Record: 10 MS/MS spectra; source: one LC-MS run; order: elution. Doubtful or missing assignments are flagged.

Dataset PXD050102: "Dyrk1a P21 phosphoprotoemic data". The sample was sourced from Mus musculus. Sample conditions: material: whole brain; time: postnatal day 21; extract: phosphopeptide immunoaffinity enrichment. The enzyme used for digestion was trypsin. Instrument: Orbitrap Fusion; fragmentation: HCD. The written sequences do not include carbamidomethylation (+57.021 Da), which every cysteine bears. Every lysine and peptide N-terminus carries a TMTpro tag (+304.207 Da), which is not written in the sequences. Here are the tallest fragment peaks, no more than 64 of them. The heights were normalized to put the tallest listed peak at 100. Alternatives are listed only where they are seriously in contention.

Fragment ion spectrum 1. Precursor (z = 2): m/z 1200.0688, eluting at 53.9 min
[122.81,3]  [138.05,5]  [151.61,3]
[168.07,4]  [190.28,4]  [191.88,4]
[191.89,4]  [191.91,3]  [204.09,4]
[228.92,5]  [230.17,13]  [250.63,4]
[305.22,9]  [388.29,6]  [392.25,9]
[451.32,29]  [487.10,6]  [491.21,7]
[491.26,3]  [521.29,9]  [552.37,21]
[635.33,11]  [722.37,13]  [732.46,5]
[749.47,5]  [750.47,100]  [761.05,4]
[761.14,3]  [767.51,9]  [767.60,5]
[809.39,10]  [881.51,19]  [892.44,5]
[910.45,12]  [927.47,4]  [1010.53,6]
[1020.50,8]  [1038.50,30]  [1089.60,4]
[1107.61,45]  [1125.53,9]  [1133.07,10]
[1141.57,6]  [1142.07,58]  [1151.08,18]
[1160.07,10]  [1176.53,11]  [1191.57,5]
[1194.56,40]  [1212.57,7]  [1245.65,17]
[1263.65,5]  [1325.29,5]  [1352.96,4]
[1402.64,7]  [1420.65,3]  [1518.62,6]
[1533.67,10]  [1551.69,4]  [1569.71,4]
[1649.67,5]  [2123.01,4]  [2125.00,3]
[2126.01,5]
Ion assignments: y1 +K = 451.32, y2 +T = 552.37, y4 +PT = 750.47, y5 +M = 881.51, y7 +PE = 1107.61, b1 +S = 392.25, b2 +E = 521.29, b3 +N = 635.33, b4 +S = 722.37, b5 +S = 809.39, b6 +T = 910.45, b7 +Q = 1038.50, b8 +S = 1125.53, b11 +S[+79.9663]PE = 1518.62, b12 +M = 1649.67, y4-18 = 732.46, y7-18 = 1089.60, y9-98 = 1263.65, b6-18 = 892.44, b7-18 = 1020.50, b9-98 = 1194.56, b11-98 = 1420.65, b12-98 = 1551.69, precursor-98^2 = 1151.08, precursor-17^2 = 1191.57, tag ion = 305.22
Assignment: SENSSTQSS[+79.9663]PEMPTTK (99%)
Molecular formula: C83[13C]14H162N21[15N]4O40PS; Calculated mass: 2398.1220 Da; Precursor mass error: +0.4 ppm; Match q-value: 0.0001; Neutral mass: 2398.123 Da

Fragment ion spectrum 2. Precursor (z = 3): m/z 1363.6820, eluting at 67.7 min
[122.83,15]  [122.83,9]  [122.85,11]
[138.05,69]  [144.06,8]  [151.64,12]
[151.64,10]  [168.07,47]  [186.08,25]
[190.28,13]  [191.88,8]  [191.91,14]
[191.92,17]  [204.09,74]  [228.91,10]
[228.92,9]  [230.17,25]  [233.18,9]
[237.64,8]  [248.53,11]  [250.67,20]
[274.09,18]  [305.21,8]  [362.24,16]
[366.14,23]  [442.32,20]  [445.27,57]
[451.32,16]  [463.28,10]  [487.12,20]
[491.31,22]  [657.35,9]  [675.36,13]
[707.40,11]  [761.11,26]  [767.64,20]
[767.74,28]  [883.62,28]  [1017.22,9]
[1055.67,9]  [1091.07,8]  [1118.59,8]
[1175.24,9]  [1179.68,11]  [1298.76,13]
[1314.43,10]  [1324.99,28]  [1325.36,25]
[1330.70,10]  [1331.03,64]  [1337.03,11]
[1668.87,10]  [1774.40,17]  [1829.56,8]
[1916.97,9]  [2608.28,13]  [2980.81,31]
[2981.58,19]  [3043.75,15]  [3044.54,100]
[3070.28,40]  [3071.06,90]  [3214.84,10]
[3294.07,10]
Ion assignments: y1 +K = 451.32, y2 +K = 883.62, y2^2 = 442.32, y4 +GD = 1055.67, y6 +NE = 1298.76, y7^2 +D = 707.40, b1 +G = 362.24, b2 +T = 463.28, b4 +PD = 675.36, y3-17^2 = 491.31, b2-18 = 445.27, b4-18 = 657.35, precursor-98^3 = 1331.03, tag ion = 305.21
Assignment: GTPDT[+79.9663]GAASEEKGDTAAALEDDNEGDKK (75%); GTPDTGAAS[+79.9663]EEKGDTAAALEDDNEGDKK (10%)
Too few site-determining ions to place the modification firmly.
Neutral mass: 4088.024 Da

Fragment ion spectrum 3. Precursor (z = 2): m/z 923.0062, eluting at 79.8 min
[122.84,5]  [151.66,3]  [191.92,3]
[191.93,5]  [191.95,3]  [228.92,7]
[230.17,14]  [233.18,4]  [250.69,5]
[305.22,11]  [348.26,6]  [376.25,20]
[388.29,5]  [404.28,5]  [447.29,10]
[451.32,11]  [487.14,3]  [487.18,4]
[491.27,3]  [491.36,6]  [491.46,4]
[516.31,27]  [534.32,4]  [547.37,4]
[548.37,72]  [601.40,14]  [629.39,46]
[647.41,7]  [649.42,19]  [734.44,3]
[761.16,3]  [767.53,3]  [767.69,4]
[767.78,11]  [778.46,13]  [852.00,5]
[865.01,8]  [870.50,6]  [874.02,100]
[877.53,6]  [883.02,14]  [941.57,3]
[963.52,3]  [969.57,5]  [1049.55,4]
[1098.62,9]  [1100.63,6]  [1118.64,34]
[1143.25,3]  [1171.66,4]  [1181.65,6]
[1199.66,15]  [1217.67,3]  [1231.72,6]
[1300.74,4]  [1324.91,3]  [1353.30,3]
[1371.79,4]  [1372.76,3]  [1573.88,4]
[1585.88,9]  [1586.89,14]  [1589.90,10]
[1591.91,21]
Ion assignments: y1 +K = 451.32, y2 +P = 548.37, y3 +T = 649.42, y4 +E = 778.46, y5 +V = 877.53, y8 +PGS = 1118.64, y9 +L = 1231.72, b1 +A = 376.25, b2 +A = 447.29, y8-18 = 1100.63, y10-98 = 1300.74, y11-98 = 1371.79, b3-98 = 516.31, b4-98 = 629.39, b7-98 = 870.50, b8-98 = 969.57, b9-98 = 1098.62, b10-98 = 1199.66, a1 = 348.26, precursor-98^2 = 874.02, tag ion = 305.22
Assignment: AAS[+79.9663]LPGSVETPK (95%)
Molecular formula: C66[13C]14H136N15[15N]4O27P; Calculated mass: 1843.9942 Da; Precursor mass error: +2.0 ppm; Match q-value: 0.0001; Neutral mass: 1843.998 Da

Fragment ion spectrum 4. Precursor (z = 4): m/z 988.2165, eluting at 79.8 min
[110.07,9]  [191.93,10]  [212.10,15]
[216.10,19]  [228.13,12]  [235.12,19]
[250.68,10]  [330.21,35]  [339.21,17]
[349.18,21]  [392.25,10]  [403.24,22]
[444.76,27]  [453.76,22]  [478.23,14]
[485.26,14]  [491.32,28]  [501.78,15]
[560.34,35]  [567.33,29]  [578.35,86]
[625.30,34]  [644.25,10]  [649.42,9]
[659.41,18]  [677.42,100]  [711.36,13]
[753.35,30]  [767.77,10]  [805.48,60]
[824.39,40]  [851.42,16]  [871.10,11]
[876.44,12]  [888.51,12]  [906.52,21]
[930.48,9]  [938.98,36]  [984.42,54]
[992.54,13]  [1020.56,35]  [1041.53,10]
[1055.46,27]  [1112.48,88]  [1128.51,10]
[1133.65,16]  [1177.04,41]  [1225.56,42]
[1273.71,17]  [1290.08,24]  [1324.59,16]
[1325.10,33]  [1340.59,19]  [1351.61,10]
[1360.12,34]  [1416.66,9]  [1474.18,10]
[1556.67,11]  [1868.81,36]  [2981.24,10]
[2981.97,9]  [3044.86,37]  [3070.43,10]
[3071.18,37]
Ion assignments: y3 +SSR = 349.18, y4 +E = 478.23, y5 +F = 625.30, y6 +Q = 753.35, y7 +A = 824.39, y8 +C = 984.42, y9 +A = 1055.46, y10 +G = 1112.48, y11 +L = 1225.56, y12 +D = 1340.59, y14 +SE = 1556.67, y17 +PSQ = 1868.81, y20^2 +HLH = 1128.51, y21^2 +P = 1177.04, y23^2 +PE = 1290.08, b1 +S = 392.25, b2 +V = 491.32, b3 +S = 578.35, b4 +V = 677.42, b5 +Q = 805.48, b6 +T = 906.52, b7 +N = 1020.56, b8 +L = 1133.65, b16^2 = 1041.53, y24-98^2 = 1324.59, y25-98^2 = 1360.12, y26-98^2 = 1416.66, b3-18 = 560.34, b4-18 = 659.41, b6-18 = 888.51, b10-98 = 1273.71, b16-98^2 = 992.54, a4 = 649.42, TN internal = 216.10, VQ internal = 228.13, PH internal = 235.12, PHLH internal = 485.26, PSQSED internal = 644.25, PEPHLH internal = 711.36, imm H = 110.07
Assignment: SVSVQTNLAS[+79.9663]PEPHLHPSQSEDLGACAQFESSR (99%)
Molecular formula: C157[13C]7H259N46[15N]2O61PS; Calculated mass: 3948.8274 Da; Precursor mass error: +2.4 ppm; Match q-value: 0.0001; Neutral mass: 3948.837 Da

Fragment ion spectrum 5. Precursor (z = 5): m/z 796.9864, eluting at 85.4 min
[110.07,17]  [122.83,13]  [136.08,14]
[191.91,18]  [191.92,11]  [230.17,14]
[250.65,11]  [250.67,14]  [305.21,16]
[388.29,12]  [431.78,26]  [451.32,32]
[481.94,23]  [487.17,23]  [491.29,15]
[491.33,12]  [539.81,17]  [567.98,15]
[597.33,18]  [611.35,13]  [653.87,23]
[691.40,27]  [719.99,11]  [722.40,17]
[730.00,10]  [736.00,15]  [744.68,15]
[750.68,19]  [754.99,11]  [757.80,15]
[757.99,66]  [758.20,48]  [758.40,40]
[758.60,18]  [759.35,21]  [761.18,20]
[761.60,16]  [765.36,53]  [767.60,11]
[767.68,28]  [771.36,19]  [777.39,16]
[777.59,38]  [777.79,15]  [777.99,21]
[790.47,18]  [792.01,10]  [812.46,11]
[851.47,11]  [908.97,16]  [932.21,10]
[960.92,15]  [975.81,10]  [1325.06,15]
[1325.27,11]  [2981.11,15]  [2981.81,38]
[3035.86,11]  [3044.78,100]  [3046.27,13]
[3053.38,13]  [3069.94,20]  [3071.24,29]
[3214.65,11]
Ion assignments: y5^2 = 431.78, y7^2 +TD = 539.81, y8^2 +D = 597.33, y9^2 +I = 653.87, y10^2 +H = 722.40, y10^3 = 481.94, b4 = 691.40, b5 +V = 790.47, precursor-98^5 = 777.39, imm H = 110.07, imm Y = 136.08, tag ion = 305.21, precursor-98^5+i = 777.59, precursor-98^5+2i = 777.79, precursor-98^5+3i = 777.99
Assignment: LDSAVY[+79.9663]KS[+79.9663]DDSSDEGSLHIDTDTKPGR (10%); LDSAVYKSDDS[+79.9663]S[+79.9663]DEGSLHIDTDTKPGR (10%); LDSAVYKS[+79.9663]DDSS[+79.9663]DEGSLHIDTDTKPGR (10%); LDSAVYKS[+79.9663]DDS[+79.9663]SDEGSLHIDTDTKPGR (10%)
Too few site-determining ions to place the modification firmly.
Neutral mass: 3979.896 Da

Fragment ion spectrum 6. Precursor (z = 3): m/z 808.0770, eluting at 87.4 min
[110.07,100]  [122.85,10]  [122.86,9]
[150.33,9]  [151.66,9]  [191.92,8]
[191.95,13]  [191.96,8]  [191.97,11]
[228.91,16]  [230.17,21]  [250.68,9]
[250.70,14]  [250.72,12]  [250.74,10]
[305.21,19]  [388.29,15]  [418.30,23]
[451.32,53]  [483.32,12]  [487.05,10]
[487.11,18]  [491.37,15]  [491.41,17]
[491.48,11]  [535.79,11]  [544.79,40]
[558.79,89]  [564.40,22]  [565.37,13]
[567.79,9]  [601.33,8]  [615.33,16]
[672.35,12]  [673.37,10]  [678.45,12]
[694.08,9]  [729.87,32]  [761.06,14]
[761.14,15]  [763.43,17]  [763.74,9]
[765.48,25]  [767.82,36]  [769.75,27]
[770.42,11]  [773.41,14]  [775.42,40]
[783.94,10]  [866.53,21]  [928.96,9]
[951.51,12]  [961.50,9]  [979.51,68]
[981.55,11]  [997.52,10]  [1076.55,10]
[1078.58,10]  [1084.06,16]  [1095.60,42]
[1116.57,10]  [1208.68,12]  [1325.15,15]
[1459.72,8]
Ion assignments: y1 +K = 451.32, y2 +L = 564.40, y3 +N = 678.45, y4 +S = 765.48, y5 +T = 866.53, y6 +D = 981.55, y7 +N = 1095.60, y8 +I = 1208.68, y9^2 +H = 673.37, b1 +L = 418.30, b2 +F = 565.37, b4-98 = 763.43, b6-98 = 979.51, b7-98 = 1116.57, b7-98^2 = 558.79, b8-98^2 = 615.33, b9-98^2 = 672.35, b10-98^2 = 729.87, precursor-98^3 = 775.42, imm H = 110.07, tag ion = 305.21
Assignment: LFES[+79.9663]SEHINDTSNLK (75%); LFESS[+79.9663]EHINDTSNLK (25%)
Too few site-determining ions to place the modification firmly.
Neutral mass: 2421.209 Da

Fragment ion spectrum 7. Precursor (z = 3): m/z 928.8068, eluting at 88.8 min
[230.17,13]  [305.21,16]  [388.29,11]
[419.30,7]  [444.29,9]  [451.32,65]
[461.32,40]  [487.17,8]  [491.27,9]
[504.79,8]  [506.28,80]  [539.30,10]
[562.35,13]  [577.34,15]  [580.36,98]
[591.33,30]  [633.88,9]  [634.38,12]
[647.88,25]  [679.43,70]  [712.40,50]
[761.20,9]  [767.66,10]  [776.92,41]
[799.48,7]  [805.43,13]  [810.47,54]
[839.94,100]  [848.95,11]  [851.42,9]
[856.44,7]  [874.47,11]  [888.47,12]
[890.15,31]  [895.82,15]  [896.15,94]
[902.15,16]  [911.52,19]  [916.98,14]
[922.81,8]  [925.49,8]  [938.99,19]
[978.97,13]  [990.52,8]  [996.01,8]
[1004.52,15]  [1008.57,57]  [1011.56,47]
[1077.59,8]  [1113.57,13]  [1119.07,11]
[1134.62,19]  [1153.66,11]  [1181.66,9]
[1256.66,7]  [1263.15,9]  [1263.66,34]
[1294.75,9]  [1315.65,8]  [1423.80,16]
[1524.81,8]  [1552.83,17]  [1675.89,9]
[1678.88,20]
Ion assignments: y1 +K = 451.32, y2 +E = 580.36, y3 +V = 679.43, y4 +M = 810.47, y5 +T = 911.52, y6 +P = 1008.57, y6^2 = 504.79, b1 +R = 461.32, b5 = 799.48, b7 +PD = 1011.56, b7^2 = 506.28, b9 +GL = 1181.66, b9^2 = 591.33, b10 +L = 1294.75, b10^2 = 647.88, b11 +E = 1423.80, b11^2 = 712.40, b12 +E = 1552.83, b12^2 = 776.92, b13^2 +G = 805.43, y2-18 = 562.35, y7-98 = 1077.59, y7-98^2 = 539.30, y8-98 = 1134.62, y9-98 = 1263.66, y13-98 = 1675.89, y19-98^2 = 1113.57, b14-98 = 1678.88, b14-98^2 = 839.94, b15-98^2 = 888.47, b16-98^2 = 938.99, b16-18^2 = 978.97, b17-98^2 = 1004.52, a9 = 1153.66, precursor-98^3 = 896.15, precursor-18^3 = 922.81, tag ion = 305.21
Assignment: RPGPSPDGLLEEGS[+79.9663]PTMVEK (99%)
Molecular formula: C105[13C]14H197N26[15N]4O41PS; Calculated mass: 2783.4062 Da; Precursor mass error: -2.7 ppm; Neutral mass: 2783.399 Da

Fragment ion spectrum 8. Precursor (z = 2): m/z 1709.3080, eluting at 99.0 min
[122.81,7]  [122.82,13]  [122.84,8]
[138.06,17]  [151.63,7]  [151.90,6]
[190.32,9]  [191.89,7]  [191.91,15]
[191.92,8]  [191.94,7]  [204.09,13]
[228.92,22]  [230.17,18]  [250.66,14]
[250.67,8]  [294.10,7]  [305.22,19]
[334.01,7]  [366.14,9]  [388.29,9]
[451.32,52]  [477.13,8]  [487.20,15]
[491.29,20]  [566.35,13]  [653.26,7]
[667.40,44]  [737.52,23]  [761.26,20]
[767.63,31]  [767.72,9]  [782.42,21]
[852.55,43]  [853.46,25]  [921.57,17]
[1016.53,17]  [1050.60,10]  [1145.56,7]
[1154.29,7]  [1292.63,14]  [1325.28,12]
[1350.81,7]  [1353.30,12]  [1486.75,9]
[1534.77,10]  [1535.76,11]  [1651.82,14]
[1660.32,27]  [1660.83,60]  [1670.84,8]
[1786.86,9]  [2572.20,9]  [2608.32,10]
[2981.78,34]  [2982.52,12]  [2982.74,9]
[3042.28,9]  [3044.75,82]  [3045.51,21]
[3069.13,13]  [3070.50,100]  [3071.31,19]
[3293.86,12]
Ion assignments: y1 +K = 451.32, y2 +D = 566.35, y3 +T = 667.40, y4 +D = 782.42, y5 +A = 853.46, y6 +Y = 1016.53, y7 +E = 1145.56, y8 +F = 1292.63, y10 +LE = 1534.77, b1 +K = 737.52, b2 +D = 852.55, b3-98 = 921.57, b4-98 = 1050.60, precursor-98^2 = 1660.32, tag ion = 305.22, y10+i = 1535.76, precursor-98^2+i = 1660.83
Assignment: KDS[+79.9663]EGYSESPDLEFEYADTDK (55%); KDSEGYS[+79.9663]ESPDLEFEYADTDK (20%); KDSEGYSES[+79.9663]PDLEFEYADTDK (20%)
Too few site-determining ions to place the modification firmly.
Neutral mass: 3416.601 Da

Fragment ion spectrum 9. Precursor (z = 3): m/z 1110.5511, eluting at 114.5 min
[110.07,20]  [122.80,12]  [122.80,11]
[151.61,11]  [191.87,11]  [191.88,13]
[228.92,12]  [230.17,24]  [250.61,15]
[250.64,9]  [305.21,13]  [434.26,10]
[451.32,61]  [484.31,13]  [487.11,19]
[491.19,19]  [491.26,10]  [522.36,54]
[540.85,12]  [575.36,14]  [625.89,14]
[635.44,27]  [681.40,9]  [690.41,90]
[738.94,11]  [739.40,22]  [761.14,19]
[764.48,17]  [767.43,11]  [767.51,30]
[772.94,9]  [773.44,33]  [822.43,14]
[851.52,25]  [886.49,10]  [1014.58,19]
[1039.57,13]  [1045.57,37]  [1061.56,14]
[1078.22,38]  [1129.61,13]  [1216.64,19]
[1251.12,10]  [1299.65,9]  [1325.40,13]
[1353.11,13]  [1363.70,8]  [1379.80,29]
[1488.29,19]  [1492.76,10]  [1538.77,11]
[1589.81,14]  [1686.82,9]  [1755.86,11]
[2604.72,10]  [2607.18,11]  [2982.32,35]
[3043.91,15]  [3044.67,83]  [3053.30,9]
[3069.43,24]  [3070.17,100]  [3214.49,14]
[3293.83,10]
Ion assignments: y1 +K = 451.32, y2 +A = 522.36, y3 +I = 635.44, y4 +E = 764.48, y5 +S = 851.52, y6 +Y = 1014.58, b1 +E = 434.26, b3^2 +TK = 484.31, b4^2 +L = 540.85, b7^2 +S[+79.9663]TE = 739.40, b5-98^2 = 575.36, b6-98^2 = 625.89, b7-98 = 1379.80, b7-98^2 = 690.41, b8-98^2 = 738.94, b9-98^2 = 822.43, tag ion = 305.21
Assignment: ETKLS[+79.9663]TEPS[+79.9663]PEFSNYSEIAK (95%)
Molecular formula: C123[13C]21H230N26[15N]6O52P2; Calculated mass: 3328.6339 Da; Precursor mass error: -0.7 ppm; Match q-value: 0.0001; Neutral mass: 3328.631 Da

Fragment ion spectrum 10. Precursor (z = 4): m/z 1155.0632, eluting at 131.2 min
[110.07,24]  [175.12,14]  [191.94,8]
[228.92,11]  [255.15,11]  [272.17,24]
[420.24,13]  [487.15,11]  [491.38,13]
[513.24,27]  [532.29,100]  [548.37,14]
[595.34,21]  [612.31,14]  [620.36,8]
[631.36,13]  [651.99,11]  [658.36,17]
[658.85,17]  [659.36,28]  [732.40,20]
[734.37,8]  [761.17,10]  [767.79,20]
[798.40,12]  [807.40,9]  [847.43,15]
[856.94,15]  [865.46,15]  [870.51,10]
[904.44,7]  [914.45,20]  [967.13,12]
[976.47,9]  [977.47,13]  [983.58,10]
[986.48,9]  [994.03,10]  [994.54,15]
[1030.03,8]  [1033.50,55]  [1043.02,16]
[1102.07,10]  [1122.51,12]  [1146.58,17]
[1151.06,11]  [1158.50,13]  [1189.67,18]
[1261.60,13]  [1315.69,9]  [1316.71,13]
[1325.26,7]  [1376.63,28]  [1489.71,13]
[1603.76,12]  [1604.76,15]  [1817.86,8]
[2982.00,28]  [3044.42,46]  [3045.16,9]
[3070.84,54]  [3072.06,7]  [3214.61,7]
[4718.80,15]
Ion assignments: y1 +R = 175.12, y2 +P = 272.17, y4 +PY = 532.29, y5 +V = 631.36, y6 +T = 732.40, y7 +D = 847.43, y8 +E = 976.47, y9 +G = 1033.50, y10 +I = 1146.58, y11 +D = 1261.60, y12 +D = 1376.63, y13 +I = 1489.71, y14 +N = 1603.76, y16 +DV = 1817.86, b1 +D = 420.24, b3 +SI = 620.36, b5 +LH = 870.51, b6 +L = 983.58, b11^2 = 807.40, b12^2 +V = 856.94, b13^2 +D = 914.45, b15^2 +SG = 986.48, b16^2 +I = 1043.02, b18^2 +TD = 1151.06, y2-17 = 255.15, b8-98 = 1189.67, b8-98^2 = 595.34, b10-18^2 = 734.37, b11-18^2 = 798.40, b13-98^2 = 865.46, b15-18^2 = 977.47, b16-98^2 = 994.03, b18-98^2 = 1102.07, imm H = 110.07, b16-98^2+i = 994.54, y14+i = 1604.76
Assignment: DSILHLHS[+79.9663]PTQVDSGITDNGGGTLDVNIDDIGEDTVPYPR (99%)
Molecular formula: C188[13C]7H308N51[15N]2O74P; Calculated mass: 4616.1880 Da; Precursor mass error: +7.7 ppm; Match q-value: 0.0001; Neutral mass: 4616.224 Da